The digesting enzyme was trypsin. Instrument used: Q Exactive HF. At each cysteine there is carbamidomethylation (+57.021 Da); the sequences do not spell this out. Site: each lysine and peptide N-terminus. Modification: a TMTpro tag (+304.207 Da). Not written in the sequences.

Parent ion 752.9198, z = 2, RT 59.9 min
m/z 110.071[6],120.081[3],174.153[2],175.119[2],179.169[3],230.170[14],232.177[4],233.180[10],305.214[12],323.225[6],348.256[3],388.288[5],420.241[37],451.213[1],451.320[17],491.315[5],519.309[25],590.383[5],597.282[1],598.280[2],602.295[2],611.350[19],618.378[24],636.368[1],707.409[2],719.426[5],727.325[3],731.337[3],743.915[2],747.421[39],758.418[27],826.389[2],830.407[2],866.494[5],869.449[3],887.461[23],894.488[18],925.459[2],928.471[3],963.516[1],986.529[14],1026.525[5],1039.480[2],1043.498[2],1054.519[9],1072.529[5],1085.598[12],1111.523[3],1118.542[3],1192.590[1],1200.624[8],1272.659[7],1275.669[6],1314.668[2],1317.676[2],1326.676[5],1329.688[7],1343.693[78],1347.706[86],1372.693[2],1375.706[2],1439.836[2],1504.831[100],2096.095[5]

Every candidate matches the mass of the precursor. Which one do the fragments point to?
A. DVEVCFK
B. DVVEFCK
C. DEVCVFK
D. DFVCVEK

Option B, DVVEFCK.

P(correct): 0.99
Ion assignments: precursor = 1504.831, b4 = 747.421, b1 = 420.241, y3 = 758.418, b2 = 519.309, b3 = 618.378, y4 = 887.461, y2 = 611.350, b5 = 894.488, y1 = 451.320, y5 = 986.529, cleaved tag = 305.214, y6 = 1085.598, b6 = 1054.519, a2 = 491.315, a3 = 590.383, a6 = 1026.525, a5 = 866.494, a4 = 719.426, y4-H2O = 869.449, imm F = 120.081, precursor-H2O^2 = 743.915